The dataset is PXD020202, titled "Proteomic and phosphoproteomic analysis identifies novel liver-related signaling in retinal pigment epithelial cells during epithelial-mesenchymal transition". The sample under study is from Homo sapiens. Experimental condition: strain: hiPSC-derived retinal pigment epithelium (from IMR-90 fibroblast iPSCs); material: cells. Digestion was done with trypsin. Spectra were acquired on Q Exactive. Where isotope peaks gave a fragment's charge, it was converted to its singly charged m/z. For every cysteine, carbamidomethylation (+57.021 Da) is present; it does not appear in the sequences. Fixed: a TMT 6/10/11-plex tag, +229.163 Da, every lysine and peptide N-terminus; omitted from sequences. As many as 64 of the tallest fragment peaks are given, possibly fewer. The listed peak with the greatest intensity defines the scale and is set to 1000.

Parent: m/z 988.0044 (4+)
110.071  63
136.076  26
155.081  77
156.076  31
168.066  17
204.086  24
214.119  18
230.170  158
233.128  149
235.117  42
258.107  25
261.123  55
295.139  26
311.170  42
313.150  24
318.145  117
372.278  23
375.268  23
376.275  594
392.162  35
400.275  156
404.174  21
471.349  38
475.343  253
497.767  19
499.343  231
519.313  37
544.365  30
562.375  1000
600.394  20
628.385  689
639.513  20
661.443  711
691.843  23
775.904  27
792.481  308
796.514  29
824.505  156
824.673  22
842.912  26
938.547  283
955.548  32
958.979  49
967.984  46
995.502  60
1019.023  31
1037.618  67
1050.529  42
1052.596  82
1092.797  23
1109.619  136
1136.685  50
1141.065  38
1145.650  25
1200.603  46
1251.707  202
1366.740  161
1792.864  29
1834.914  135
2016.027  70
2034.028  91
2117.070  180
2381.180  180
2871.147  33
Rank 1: GLVEPVNVVDN(+0.98)GDGTHTVTYTPSQEGPYMVSVK [80%]
Assigned peaks: immonium H 110.071, immonium Y 136.076, int. GP 155.081, int. VN 214.119, cleaved tag 230.170, int. PY-CO 233.128, int. QE 258.107, int. PY 261.123, int. PSQ-H2O 295.139, int. PVN 311.170, int. PSQ 313.150, int. GPY 318.145, a(2) 372.278, y(1) 376.275, int. PYM 392.162, b(2) 400.275, a(3) 471.349, y(2) 475.343, b(3) 499.343, y(3)-H2O 544.365, y(3) 562.375, a(4) 600.394, b(4) 628.385, y(4) 661.443, y(12)++ 775.904, y(5) 792.481, a(6) 796.514, b(6) 824.505, b(7) 938.547, y(6) 955.548, b(17)-H2O++ 958.979, b(17)++ 967.984, b(8) 1037.618, y(7) 1052.596, y(8) 1109.619, b(9) 1136.685, b(20)-NH3++ 1141.065, b(10) 1251.707, b(11) 1366.740, b(18)-H2O 2016.027, b(18) 2034.028, b(19)-H2O 2117.070, b(21)-H2O 2381.180